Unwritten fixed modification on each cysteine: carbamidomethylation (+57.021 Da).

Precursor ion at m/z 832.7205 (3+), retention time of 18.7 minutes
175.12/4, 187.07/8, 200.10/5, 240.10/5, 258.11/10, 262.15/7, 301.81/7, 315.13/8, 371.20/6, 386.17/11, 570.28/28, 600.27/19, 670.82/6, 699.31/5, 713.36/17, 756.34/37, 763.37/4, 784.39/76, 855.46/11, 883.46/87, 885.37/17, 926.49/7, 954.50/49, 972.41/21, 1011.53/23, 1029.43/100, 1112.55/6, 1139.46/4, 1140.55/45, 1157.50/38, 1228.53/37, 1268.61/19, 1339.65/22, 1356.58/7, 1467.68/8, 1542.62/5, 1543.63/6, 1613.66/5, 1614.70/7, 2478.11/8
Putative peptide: RVDNDLAVAGEQAQGSEGEGGGHSR [99%]
PTMs: none | Calculated monoisotopic mass: 2495.1385 Da | Precursor error: +0.5 ppm | Explained intensity: 91% | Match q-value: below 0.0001 | From protein: Beta-lactamase-related domain-containing protein (SMACR_00017, A0A8S8ZJY4) | Species: Sordaria macrospora
Peak labels: 1029.43 is y11+ | 883.46 is b8+ | 784.39 is b7+ | 954.50 is b9+ | 1140.55 is b11+ | 1157.50 is y12+ | 756.34 is y8+ | 1228.53 is y13+ | 570.28 is y6+ | 1011.53 is b10+ | 1339.65 is b13+ | 972.41 is y10+ | 1268.61 is b12+ | 600.27 is b5+ | 885.37 is y9+ | 713.36 is b6+ | 386.17 is internal AGEQ | 855.46 is a8+ | 258.11 is internal EQ | 187.07 is internal GE | 315.13 is internal GEQ | 262.15 is y2+ | 1356.58 is y14+ | 371.20 is b3+ | 699.31 is y7+ | 240.10 is internal EQ-H2O | 200.10 is internal QA | 175.12 is y1+

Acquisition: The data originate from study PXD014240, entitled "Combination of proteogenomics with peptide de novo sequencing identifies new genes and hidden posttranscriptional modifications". Sample from Sordaria macrospora. The digestion used trypsin.